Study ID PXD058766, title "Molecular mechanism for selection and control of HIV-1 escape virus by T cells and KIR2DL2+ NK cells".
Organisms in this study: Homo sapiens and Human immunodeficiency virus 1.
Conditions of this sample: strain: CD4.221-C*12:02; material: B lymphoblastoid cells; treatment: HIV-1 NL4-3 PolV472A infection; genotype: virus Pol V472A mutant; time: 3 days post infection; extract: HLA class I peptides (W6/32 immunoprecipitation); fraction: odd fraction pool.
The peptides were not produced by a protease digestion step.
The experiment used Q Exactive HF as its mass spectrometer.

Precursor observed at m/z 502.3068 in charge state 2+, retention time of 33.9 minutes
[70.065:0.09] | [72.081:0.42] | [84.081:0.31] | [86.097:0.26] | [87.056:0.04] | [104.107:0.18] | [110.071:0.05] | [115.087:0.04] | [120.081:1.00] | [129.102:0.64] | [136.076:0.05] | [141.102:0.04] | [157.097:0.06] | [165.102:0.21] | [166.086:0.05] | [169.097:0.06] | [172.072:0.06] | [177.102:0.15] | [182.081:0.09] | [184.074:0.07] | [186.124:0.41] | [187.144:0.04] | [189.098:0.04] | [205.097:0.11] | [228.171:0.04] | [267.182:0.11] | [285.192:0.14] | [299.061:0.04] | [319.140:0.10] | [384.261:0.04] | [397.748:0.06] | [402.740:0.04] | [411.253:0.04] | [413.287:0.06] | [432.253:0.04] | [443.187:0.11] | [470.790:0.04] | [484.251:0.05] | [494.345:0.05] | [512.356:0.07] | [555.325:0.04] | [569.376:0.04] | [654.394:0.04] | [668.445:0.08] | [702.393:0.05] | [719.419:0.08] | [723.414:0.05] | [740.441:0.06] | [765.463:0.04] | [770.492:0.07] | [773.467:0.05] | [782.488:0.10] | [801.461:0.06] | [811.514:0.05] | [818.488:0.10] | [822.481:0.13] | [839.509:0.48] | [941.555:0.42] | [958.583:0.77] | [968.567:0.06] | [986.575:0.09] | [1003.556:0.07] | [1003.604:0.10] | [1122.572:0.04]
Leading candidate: GKVKVGVNGF-[-0.9840]
How sure: firm, 99%
Elemental formula: C46H78N14O11
Theoretical neutral mass: 1002.5974 Da
Mass error: +1.6 ppm
Backbone bonds with an ion: 8 of 9
From protein: Glyceraldehyde-3-phosphate dehydrogenase (GAPDH, P04406)
Protein positions: 2-11
Taxon: Homo sapiens
Observed mass: 1002.599 Da
Residues whose order the peaks leave open: G1-K2
Assignments: 165.102 y1, 719.419 y7, 818.488 y8, 186.124 b2, 285.192 b3, 413.287 b4, 512.356 b5, 569.376 b6, 668.445 b7, 782.488 b8, 839.509 b9, 319.140 y3-NH3, 702.393 y7-NH3, 801.461 y8-NH3, 169.097 b2-NH3, 267.182 b3-H2O, 494.345 b5-H2O, 765.463 b8-NH3, 822.481 b9-NH3, 411.253 b9-H2O++, 811.514 a9, 1003.604 prec, 129.102 internal VG-CO, 157.097 internal VG, 172.072 internal NG, 228.171 internal KV, 384.261 internal VKVG, 72.081 imm V, 84.081 imm K-NH3, 87.056 imm N, 120.081 imm F